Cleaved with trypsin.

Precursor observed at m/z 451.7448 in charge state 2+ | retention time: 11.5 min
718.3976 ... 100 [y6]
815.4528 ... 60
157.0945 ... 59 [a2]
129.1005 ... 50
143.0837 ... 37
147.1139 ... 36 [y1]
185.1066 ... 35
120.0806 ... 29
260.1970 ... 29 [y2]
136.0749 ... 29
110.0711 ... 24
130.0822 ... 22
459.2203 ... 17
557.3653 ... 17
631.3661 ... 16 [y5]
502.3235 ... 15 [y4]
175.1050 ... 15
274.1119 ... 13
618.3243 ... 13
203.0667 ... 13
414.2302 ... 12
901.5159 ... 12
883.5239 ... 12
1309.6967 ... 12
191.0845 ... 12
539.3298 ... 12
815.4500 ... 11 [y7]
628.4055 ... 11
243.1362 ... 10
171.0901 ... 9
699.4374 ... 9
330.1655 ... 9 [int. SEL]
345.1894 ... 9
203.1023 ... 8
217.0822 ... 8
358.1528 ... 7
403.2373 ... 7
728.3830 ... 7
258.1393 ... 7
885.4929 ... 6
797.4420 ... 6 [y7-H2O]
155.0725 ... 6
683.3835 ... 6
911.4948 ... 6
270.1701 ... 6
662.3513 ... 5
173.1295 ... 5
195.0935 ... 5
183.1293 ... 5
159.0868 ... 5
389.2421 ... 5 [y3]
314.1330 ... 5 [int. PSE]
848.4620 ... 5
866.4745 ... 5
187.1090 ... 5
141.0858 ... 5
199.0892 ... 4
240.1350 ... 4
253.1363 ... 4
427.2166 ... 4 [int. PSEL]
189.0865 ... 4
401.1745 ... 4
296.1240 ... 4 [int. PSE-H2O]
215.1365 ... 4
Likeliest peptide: SPSELELK, 0.99
Theoretical neutral mass: 901.4757 Da
Share of listed intensity explained: 32%
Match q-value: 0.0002
Observed mass: 901.475 Da